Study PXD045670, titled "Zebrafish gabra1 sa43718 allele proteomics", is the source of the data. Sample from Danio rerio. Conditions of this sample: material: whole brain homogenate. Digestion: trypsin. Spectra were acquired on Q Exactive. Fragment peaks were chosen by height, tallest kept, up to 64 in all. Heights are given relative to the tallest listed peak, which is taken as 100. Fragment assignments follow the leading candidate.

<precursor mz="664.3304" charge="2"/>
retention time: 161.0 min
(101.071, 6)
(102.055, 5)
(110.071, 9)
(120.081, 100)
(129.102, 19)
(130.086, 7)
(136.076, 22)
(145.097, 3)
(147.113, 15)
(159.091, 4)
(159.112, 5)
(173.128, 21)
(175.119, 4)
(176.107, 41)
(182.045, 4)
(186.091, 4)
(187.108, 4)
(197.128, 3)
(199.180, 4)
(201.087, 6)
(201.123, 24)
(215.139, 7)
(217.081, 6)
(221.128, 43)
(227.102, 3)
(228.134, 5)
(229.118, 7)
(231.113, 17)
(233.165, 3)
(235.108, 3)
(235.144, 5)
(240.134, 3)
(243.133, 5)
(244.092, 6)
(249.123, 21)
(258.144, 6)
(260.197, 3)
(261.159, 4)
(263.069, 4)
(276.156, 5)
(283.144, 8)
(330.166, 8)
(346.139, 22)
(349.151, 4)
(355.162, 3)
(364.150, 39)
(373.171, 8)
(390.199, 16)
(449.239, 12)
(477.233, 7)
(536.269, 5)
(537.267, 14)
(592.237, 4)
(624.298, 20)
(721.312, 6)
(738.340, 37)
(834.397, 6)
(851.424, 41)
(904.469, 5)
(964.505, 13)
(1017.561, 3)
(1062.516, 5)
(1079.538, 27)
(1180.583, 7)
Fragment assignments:
mz,ion
147.11,y1
276.16,y2
390.20,y3
537.27,y4
624.30,y5
738.34,y6
851.42,y7
964.51,y8
1079.54,y9
1180.58,y10
249.12,b2
364.15,b3
477.23,b4
129.10,y1-H2O
130.09,y1-NH3
258.14,y2-H2O
373.17,y3-NH3
721.31,y6-NH3
834.40,y7-NH3
1062.52,y9-NH3
231.11,b2-H2O
346.14,b3-H2O
221.13,a2
449.24,a4
201.12,int DI-CO
217.08,int TD
228.13,int LN
229.12,int DI
235.11,int SF
244.09,int NE
330.17,int TDI
349.15,int NSF
102.06,E immonium
120.08,F immonium
Proposed sequence: FTDILNSFNEK (prob. 0.99)
PTMs: none | Elemental formula: C60H90N14O20 | Precursor error: +0.5 ppm | Source protein: Apolipoprotein Bb, tandem duplicate 1 isoform X1 (apobb.1, A0A8M2B7H0) | Location: 2057-2067 | Species: Danio rerio | Precursor neutral mass: 1326.646 Da | Order taken from the database: none